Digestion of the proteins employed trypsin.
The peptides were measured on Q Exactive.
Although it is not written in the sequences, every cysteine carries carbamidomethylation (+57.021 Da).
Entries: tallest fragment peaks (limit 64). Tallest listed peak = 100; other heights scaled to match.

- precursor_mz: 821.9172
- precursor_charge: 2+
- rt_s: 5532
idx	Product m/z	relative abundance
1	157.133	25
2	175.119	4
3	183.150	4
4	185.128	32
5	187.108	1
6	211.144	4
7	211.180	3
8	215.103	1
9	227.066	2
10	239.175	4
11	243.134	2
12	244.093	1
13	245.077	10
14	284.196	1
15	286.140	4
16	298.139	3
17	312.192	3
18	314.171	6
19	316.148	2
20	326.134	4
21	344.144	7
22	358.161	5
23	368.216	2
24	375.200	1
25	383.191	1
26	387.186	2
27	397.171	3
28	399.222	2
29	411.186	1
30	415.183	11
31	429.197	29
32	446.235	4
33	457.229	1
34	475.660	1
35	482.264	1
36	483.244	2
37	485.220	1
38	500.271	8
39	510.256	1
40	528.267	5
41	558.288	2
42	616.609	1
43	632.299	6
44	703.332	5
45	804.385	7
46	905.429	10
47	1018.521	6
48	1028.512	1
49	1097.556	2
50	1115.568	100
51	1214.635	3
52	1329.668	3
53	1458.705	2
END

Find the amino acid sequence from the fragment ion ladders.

The precursor appears at m/z 821.9172 with charge 2+; its neutral mass is 1641.820 Da.

y ions in order from the C-terminus, measured from water plus a proton (19.018):
y1 175.119: +156.101 = R
y3 375.200: +200.081 = a mass that would fit A + E
y4 446.235: +71.035 = A
y? 632.299: +186.064 = a mass that would fit W, or A + D, or E + G
y? 703.332: +71.033 = A
y? 804.385: +101.053 = T
y? 905.429: +101.044 = T
y? 1018.521: +113.092 = L/I
y? 1115.568: +97.047 = P
y? 1214.635: +99.067 = V
y? 1329.668: +115.033 = D
y? 1458.705: +129.037 = E
Step from the last y ion to MH+: 184.12 = a mass that would fit A + L/I

Take a proton (1.007) as the start and read the b series from the N-terminus:
b2 185.128: +184.121 = a mass that would fit A + L/I
b3 314.171: +129.043 = E
b4 429.197: +115.026 = D
b5 528.267: +99.070 = V

That gives (184.121 Da)EDVPLTTA(186.064 Da)A(200.081 Da)R; these steps do not settle the rest. Any L could be I.

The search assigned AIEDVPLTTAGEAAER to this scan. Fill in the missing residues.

- AI: calculated 184.121, observed 184.121
- GE: calculated 186.064, observed 186.064
- AE: calculated 200.080, observed 200.081
Whole peptide: calculated 1641.821 Da, measured 1641.820.

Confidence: very strong, 99%
Assignments:
1115.57	y11
185.13	b2
429.20	b4
157.13	a2
905.43	y9
245.08	ED internal
500.27	a5
804.39	y8
344.14	EDV internal
632.30	y6
1018.52	y10
314.17	b3
703.33	y7
358.16	IED internal
528.27	b5
183.15	PL-CO internal
211.14	PL internal
175.12	y1
326.13	EDV-H2O internal
446.24	y4
1214.64	y12
1329.67	y13
312.19	PLT internal
243.13	IE internal
1458.71	y14
227.07	ED-H2O internal
558.29	y11^2+
1097.56	y11-H2O
187.11	DV-CO internal
215.10	DV internal
457.23	IEDV internal
510.26	b5-H2O
411.19	b4-H2O
375.20	y3